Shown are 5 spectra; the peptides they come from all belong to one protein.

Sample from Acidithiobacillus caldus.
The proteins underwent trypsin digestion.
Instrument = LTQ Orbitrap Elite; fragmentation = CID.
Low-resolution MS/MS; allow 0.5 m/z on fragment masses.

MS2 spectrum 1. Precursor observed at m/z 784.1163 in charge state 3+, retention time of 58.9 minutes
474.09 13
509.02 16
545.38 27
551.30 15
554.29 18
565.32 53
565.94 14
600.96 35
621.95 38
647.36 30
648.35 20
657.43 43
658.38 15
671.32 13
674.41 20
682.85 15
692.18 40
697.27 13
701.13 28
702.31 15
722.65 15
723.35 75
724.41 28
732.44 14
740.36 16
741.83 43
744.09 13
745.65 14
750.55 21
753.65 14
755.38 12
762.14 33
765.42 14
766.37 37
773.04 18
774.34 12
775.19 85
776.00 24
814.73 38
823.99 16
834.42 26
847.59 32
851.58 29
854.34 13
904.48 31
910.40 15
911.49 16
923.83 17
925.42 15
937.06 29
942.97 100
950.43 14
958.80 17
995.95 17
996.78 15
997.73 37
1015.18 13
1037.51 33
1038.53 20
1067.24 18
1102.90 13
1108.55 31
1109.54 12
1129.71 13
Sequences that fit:
- ALHLKEPVGALIASVQPHEAAAK (confidence 99%)
Fragment annotation:
474.09 13 none
509.02 16 b10^2+
545.38 27 b5-18
551.30 15 none
554.29 18 none
565.32 53 b11^2+
565.94 14 none
600.96 35 none
621.95 38 b12^2+
647.36 30 none
648.35 20 none
657.43 43 b13^2+
658.38 15 none
671.32 13 none
674.41 20 b6-18
682.85 15 none
692.18 40 none
697.27 13 none
701.13 28 b14^2+
702.31 15 none
722.65 15 none
723.35 75 y7
724.41 28 y7 13C
732.44 14 none
740.36 16 none
741.83 43 none
744.09 13 none
745.65 14 none
750.55 21 b15^2+
753.65 14 none
755.38 12 none
762.14 33 none
765.42 14 none
766.37 37 none
773.04 18 none
774.34 12 none
775.19 85 none
776.00 24 none
814.73 38 b16^2+
823.99 16 none
834.42 26 y8-17
847.59 32 none
851.58 29 none
854.34 13 none
904.48 31 none
910.40 15 none
911.49 16 none
923.83 17 none
925.42 15 none
937.06 29 none
942.97 100 none
950.43 14 y9
958.80 17 y19^2+
995.95 17 b19^2+
996.78 15 none
997.73 37 none
1015.18 13 y20^2+
1037.51 33 y10
1038.53 20 y10 13C
1067.24 18 b21^2+
1102.90 13 none
1108.55 31 y11
1109.54 12 y11 13C
1129.71 13 b11

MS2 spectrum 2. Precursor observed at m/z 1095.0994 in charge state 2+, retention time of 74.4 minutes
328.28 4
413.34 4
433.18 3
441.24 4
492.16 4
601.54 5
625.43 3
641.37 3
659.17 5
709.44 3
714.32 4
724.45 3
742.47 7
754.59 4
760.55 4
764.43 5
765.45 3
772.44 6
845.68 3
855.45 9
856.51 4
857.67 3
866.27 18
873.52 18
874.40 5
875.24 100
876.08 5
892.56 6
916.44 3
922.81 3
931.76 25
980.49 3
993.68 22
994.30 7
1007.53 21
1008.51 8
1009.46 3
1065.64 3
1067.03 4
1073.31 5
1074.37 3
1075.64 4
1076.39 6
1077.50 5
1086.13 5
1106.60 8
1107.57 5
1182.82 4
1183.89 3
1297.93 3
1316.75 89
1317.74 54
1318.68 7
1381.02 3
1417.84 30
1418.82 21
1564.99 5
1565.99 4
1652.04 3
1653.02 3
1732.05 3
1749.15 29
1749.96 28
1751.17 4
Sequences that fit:
- LVDLPSFTPIVDQYGNAIVK (confidence 99%)
Fragment annotation:
328.28 4 b3
413.34 4 none
433.18 3 none
441.24 4 b4
492.16 4 none
601.54 5 none
625.43 3 b6
641.37 3 none
659.17 5 none
709.44 3 y13^2+
714.32 4 none
724.45 3 none
742.47 7 none
754.59 4 b7-18
760.55 4 none
764.43 5 y7
765.45 3 y7 13C
772.44 6 b7
845.68 3 none
855.45 9 b8-18
856.51 4 none
857.67 3 none
866.27 18 y16-18^2+
873.52 18 b8
874.40 5 b8 13C
875.24 100 y16^2+
876.08 5 none
892.56 6 y8
916.44 3 none
922.81 3 none
931.76 25 y17^2+
980.49 3 none
993.68 22 none
994.30 7 none
1007.53 21 y9
1008.51 8 y9 13C
1009.46 3 none
1065.64 3 b10-18
1067.03 4 none
1073.31 5 none
1074.37 3 none
1075.64 4 none
1076.39 6 none
1077.50 5 none
1086.13 5 prec-18^2+
1106.60 8 y10
1107.57 5 y10 13C
1182.82 4 b11
1183.89 3 b11 13C
1297.93 3 none
1316.75 89 y12
1317.74 54 y12 13C
1318.68 7 none
1381.02 3 none
1417.84 30 y13
1418.82 21 y13 13C
1564.99 5 y14
1565.99 4 y14 13C
1652.04 3 y15
1653.02 3 y15 13C
1732.05 3 none
1749.15 29 y16
1749.96 28 y16 13C
1751.17 4 none

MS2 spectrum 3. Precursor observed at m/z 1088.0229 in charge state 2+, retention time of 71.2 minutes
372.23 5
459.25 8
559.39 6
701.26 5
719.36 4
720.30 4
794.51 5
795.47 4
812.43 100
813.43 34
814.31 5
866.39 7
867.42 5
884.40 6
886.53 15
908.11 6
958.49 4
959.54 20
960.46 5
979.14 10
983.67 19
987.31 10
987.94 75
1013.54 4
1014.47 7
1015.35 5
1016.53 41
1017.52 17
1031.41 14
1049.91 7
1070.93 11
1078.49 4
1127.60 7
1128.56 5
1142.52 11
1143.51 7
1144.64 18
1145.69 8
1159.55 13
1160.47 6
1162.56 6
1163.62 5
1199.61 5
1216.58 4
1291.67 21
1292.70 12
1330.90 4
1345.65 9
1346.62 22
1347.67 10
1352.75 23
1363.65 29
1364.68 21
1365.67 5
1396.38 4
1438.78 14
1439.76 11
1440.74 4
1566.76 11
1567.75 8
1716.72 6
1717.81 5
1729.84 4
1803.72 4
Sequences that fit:
- NSPFYQFFQGFPGAQSPQK (confidence 99%)
Fragment annotation:
372.23 5 y3
459.25 8 y4
559.39 6 none
701.26 5 none
719.36 4 b6-18
720.30 4 none
794.51 5 y8-18
795.47 4 none
812.43 100 y8
813.43 34 y8 13C
814.31 5 none
866.39 7 b7-18
867.42 5 none
884.40 6 b7
886.53 15 none
908.11 6 none
958.49 4 none
959.54 20 y9
960.46 5 y9 13C
979.14 10 none
983.67 19 none
987.31 10 none
987.94 75 y17^2+
1013.54 4 b8-18
1014.47 7 b8-17
1015.35 5 b8-17 13C
1016.53 41 y10
1017.52 17 y10 13C
1031.41 14 b8
1049.91 7 none
1070.93 11 none
1078.49 4 none
1127.60 7 y11-17
1128.56 5 y11-17 13C
1142.52 11 b9-17
1143.51 7 b9-17 13C
1144.64 18 y11
1145.69 8 y11 13C
1159.55 13 b9
1160.47 6 b9 13C
1162.56 6 none
1163.62 5 none
1199.61 5 b10-17
1216.58 4 b10
1291.67 21 y12
1292.70 12 y12 13C
1330.90 4 none
1345.65 9 b11-18
1346.62 22 b11-17
1347.67 10 b11-17 13C
1352.75 23 none
1363.65 29 b11
1364.68 21 b11 13C
1365.67 5 none
1396.38 4 none
1438.78 14 y13
1439.76 11 y13 13C
1440.74 4 none
1566.76 11 y14
1567.75 8 y14 13C
1716.72 6 b15
1717.81 5 b15 13C
1729.84 4 y15
1803.72 4 b16

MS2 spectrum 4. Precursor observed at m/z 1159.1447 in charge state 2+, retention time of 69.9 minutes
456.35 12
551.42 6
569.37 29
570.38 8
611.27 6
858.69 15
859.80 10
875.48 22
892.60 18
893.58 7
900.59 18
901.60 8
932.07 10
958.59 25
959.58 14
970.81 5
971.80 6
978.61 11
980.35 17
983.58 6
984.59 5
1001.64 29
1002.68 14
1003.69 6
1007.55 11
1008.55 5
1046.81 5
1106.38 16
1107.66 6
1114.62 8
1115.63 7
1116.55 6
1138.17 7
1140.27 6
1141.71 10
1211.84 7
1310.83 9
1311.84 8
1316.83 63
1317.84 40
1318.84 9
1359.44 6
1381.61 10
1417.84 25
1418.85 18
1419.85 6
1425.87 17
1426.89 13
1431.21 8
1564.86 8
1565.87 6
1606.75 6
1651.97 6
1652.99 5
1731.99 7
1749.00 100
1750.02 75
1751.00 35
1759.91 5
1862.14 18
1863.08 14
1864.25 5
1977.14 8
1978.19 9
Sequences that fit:
- KLVDLPSFTPIVDQYGNAIVK (confidence 99%)
Fragment annotation:
456.35 12 b4
551.42 6 b5-18
569.37 29 b5
570.38 8 b5 13C
611.27 6 none
858.69 15 none
859.80 10 none
875.48 22 y8-17
892.60 18 y8
893.58 7 y8 13C
900.59 18 b8
901.60 8 b8 13C
932.07 10 none
958.59 25 none
959.58 14 none
970.81 5 none
971.80 6 none
978.61 11 none
980.35 17 b18^2+ or y18-18^2+
983.58 6 b9-18
984.59 5 none
1001.64 29 b9
1002.68 14 b9 13C
1003.69 6 none
1007.55 11 y9
1008.55 5 y9 13C
1046.81 5 none
1106.38 16 none
1107.66 6 none
1114.62 8 none
1115.63 7 none
1116.55 6 none
1138.17 7 none
1140.27 6 none
1141.71 10 none
1211.84 7 b11
1310.83 9 b12
1311.84 8 b12 13C
1316.83 63 y12
1317.84 40 y12 13C
1318.84 9 none
1359.44 6 none
1381.61 10 none
1417.84 25 y13
1418.85 18 y13 13C
1419.85 6 none
1425.87 17 b13
1426.89 13 b13 13C
1431.21 8 none
1564.86 8 y14
1565.87 6 y14 13C
1606.75 6 none
1651.97 6 y15
1652.99 5 y15 13C
1731.99 7 y16-17
1749.00 100 y16
1750.02 75 y16 13C
1751.00 35 none
1759.91 5 none
1862.14 18 y17
1863.08 14 y17 13C
1864.25 5 none
1977.14 8 y18
1978.19 9 y18 13C

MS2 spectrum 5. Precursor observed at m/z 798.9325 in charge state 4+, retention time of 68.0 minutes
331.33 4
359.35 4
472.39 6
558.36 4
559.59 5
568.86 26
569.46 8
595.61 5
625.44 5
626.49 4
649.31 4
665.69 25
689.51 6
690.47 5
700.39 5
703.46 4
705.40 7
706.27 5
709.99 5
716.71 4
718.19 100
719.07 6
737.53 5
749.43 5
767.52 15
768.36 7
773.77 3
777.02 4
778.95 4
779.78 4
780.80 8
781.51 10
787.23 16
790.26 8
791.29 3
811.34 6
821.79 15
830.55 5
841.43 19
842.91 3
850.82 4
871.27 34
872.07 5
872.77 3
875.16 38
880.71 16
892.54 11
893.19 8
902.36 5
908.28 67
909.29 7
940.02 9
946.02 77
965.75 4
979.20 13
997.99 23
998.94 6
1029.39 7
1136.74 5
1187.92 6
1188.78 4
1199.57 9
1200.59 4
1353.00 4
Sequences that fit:
- SGDVIVTYNHIPIYSVGQLPPLVGDTRPGK (confidence 99%)
Fragment annotation:
331.33 4 none
359.35 4 b4
472.39 6 b5
558.36 4 y5
559.59 5 none
568.86 26 y11^2+
569.46 8 none
595.61 5 none
625.44 5 y12^2+
626.49 4 none
649.31 4 none
665.69 25 y19^3+
689.51 6 y13^2+
690.47 5 none
700.39 5 none
703.46 4 none
705.40 7 b13^2+
706.27 5 none
709.99 5 none
716.71 4 none
718.19 100 y14^2+
719.07 6 none
737.53 5 none
749.43 5 none
767.52 15 y15^2+
768.36 7 none
773.77 3 none
777.02 4 none
778.95 4 none
779.78 4 none
780.80 8 none
781.51 10 none
787.23 16 b14^2+ or y22^3+
790.26 8 none
791.29 3 none
811.34 6 none
821.79 15 b15-18^2+ or b15-17^2+
830.55 5 b15^2+
841.43 19 y23^3+
842.91 3 none
850.82 4 none
871.27 34 b16-18^2+
872.07 5 none
872.77 3 none
875.16 38 y24^3+
880.71 16 none
892.54 11 y17^2+
893.19 8 none
902.36 5 none
908.28 67 b17^2+ or y25^3+
909.29 7 none
940.02 9 none
946.02 77 y26^3+
965.75 4 none
979.20 13 none
997.99 23 y19^2+
998.94 6 none
1029.39 7 none
1136.74 5 y11
1187.92 6 none
1188.78 4 none
1199.57 9 b11
1200.59 4 b11 13C
1353.00 4 none

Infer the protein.
Probable periplasmic serine endoprotease DegP-like (BAE27_11610, A0A1E7YVL6).

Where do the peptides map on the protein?
KLVDLPSFTPIVDQYGNAIVK (56-76), LVDLPSFTPIVDQYGNAIVK (57-76), NSPFYQFFQGFPGAQSPQK (97-115), ALHLKEPVGALIASVQPHEAAAK (311-333), SGDVIVTYNHIPIYSVGQLPPLVGDTRPGK (338-367).

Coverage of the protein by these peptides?
19% of the protein: 93 of 496 residues.